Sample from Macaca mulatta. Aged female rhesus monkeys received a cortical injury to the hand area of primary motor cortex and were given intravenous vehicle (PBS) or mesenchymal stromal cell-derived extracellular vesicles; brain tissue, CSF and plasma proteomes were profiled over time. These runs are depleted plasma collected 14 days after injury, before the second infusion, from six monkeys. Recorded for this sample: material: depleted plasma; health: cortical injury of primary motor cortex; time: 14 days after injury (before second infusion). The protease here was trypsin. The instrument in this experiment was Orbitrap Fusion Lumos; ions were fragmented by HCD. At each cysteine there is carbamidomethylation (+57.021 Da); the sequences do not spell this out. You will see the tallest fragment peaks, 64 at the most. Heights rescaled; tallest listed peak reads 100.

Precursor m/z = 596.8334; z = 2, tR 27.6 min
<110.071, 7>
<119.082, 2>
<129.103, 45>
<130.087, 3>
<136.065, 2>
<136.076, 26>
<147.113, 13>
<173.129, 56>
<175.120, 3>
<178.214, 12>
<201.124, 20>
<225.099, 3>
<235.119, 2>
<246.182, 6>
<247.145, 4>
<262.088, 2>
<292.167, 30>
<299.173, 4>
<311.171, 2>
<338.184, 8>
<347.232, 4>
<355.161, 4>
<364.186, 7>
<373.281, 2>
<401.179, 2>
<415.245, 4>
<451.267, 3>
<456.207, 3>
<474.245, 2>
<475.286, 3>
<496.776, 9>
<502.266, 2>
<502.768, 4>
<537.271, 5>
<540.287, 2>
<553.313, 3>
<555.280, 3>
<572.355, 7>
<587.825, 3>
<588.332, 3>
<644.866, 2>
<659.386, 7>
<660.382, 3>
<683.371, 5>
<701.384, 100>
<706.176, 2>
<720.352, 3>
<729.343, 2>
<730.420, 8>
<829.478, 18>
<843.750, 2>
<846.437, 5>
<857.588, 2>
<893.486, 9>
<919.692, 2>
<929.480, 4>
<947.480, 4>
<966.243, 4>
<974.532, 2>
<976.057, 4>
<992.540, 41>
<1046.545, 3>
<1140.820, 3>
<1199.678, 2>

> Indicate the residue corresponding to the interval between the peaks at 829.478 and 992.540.
A residue mass of 163.063, that of tyrosine (Y), matches the observed gap of 163.062.

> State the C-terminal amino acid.
Lysine (K).

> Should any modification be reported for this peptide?
None.

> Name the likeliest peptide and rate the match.
1. SIYKPEQTVK, almost certain, 99%

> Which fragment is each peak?
147.113 -> y1 +K; 246.182 -> y2 +V; 347.232 -> y3 +T; 475.286 -> y4 +Q; 701.384 -> y6 +PE; 829.478 -> y7 +K; 415.245 -> y7²⁺; 992.540 -> y8 +Y; 496.776 -> y8²⁺; 553.313 -> y9²⁺ +I; 201.124 -> b2 +SI; 364.186 -> b3 +Y; 846.437 -> b7; 947.480 -> b8 +T; 474.245 -> b8²⁺; 1046.545 -> b9 +V; 129.103 -> y1-H2O; 130.087 -> y1-NH3; 683.371 -> y6-H2O; 974.532 -> y8-H2O; 929.480 -> b8-H2O; 173.129 -> a2; 587.825 -> parent-H2O²⁺; 292.167 -> int. YK; 355.161 -> int. PEQ; 456.207 -> int. PEQT; 555.280 -> int. PEQTV; 136.076 -> imm(Y)

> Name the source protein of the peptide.
Alpha-2-macroglobulin (A2M, I0FKF5), residues 136 to 145; it is shared, with other genes numbering 2.

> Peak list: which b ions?
b2, b3, b7, b8 and b9.